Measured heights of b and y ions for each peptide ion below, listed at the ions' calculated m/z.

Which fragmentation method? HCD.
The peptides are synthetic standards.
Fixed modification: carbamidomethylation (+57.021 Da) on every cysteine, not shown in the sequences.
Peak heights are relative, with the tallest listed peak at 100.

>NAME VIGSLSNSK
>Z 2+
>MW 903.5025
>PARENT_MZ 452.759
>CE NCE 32
idx,mz,Rel. Int.,Ion
1,147.113,1,y1
2,213.160,16,b2
3,234.145,6,y2
4,270.181,2,b3
5,348.188,9,y3
6,435.220,16,y4
7,548.304,7,y5
8,635.336,7,y6
9,692.357,100,y7
10,805.441,11,y8
END

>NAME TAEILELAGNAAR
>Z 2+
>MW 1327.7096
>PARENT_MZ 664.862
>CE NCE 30
idx,mz,Rel. Int.,Ion
1,173.092,44,b2
2,175.119,9,y1
3,246.156,5,y2
4,302.135,100,b3
5,317.193,5,y3
6,415.219,40,b4
7,431.236,8,y4
8,457.756,1,y9++
9,488.258,68,y5
10,528.303,11,b5
11,559.295,72,y6
12,657.345,12,b6
13,672.379,61,y7
14,770.429,3,b7
15,801.421,83,y8
16,841.467,2,b8
17,898.488,1,b9
18,914.505,77,y9
19,1027.589,20,y10
20,1156.632,10,y11
END

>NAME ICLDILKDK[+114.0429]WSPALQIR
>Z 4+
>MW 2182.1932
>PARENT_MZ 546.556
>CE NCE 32
idx,mz,Rel. Int.,Ion
1,175.119,12,y1
2,265.176,2,y4++
3,274.122,36,b2
4,288.203,10,y2
5,349.221,43,y6++
6,387.206,4,b3
7,392.737,4,y7++
8,416.262,29,y3
9,486.265,3,b8++
10,496.262,2,b11+++
11,502.233,23,b4
12,529.346,46,y4
13,600.383,38,y5
14,607.334,4,b9++
15,615.317,11,b5
16,664.359,2,y10++
17,690.710,4,y16+++
18,697.436,100,y6
19,700.374,2,b10++
20,728.401,10,b6
21,743.890,3,b11++
22,784.468,18,y7
23,784.949,7,y12++
24,827.935,2,b13++
25,841.491,6,y13++
26,899.005,14,y14++
27,955.547,2,y15++
28,970.547,4,y8
29,971.523,5,b8
30,1213.661,6,b9
END